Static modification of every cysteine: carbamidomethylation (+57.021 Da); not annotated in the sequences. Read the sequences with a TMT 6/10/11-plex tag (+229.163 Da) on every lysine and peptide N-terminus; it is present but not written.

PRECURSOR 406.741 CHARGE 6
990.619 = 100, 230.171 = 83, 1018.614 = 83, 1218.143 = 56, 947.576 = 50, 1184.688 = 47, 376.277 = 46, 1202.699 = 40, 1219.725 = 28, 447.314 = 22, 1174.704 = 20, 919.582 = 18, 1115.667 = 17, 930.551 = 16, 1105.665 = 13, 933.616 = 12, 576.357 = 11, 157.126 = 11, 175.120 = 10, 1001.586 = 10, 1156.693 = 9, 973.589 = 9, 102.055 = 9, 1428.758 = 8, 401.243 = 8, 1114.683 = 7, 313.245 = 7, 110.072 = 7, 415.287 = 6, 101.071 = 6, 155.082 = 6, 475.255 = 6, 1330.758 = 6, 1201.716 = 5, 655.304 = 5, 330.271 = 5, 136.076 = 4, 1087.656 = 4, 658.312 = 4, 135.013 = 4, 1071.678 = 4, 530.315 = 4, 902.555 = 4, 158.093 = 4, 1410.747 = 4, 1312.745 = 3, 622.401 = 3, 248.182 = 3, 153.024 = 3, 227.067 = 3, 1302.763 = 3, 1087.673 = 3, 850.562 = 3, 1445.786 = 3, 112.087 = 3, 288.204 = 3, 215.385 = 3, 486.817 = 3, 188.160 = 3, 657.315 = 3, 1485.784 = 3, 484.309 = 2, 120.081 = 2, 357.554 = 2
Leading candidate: RPRPPNAPSQDGKEAK (99%)
Modified residues: only the fixed ones; Theoretical neutral mass: 2434.4013 Da; Backbone bonds with an ion: 10 of 15; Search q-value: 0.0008; Measured neutral mass: 2434.402 Da; Residues whose order the peaks leave open: R1-N6
Explained peaks: 990.619 [a7]; 230.171 [whole tag]; 1018.614 [b7]; 947.576 [b6]; 1184.688 [b9-H2O]; 376.277 [y1]; 1202.699 [b9]; 447.314 [y2]; 1174.704 [a9]; 919.582 [a6]; 1115.667 [b8]; 1105.665 [y6]; 933.616 [y4]; 576.357 [y3]; 1001.586 [b7-NH3]; 102.055 [imm E]; 1428.758 [b11-NH3]; 415.287 [int. GK]; 101.071 [imm Q]; 1330.758 [b10]; 1087.656 [y6-H2O]; 530.315 [int. DGK]; 1312.745 [b10-H2O]; 622.401 [b3-NH3]; 1302.763 [a10]; 1087.673 [a8]; 1445.786 [b11]; 112.087 [imm R-NH3]; 486.817 [y5-H2O++]; 1485.784 [b12-NH3]

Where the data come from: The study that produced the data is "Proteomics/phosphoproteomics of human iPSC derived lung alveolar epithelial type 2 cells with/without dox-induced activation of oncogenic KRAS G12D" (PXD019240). Sampled organism(s): Homo sapiens. Sample conditions: strain: iPSC line with NKX2-1 GFP and SFTPC tdTomato reporters; material: iPSC-derived alveolar epithelial type 2 cells; genotype: doxycycline-inducible KRAS G12D in AAVS1; extract: whole proteome; tmt mix: doxycycline vs vehicle. Cleaved with trypsin. The mass spectrometer was Q Exactive HF-X. Peaks come from MaxQuant's processed lists, in which most multiply charged fragments are given as 1+.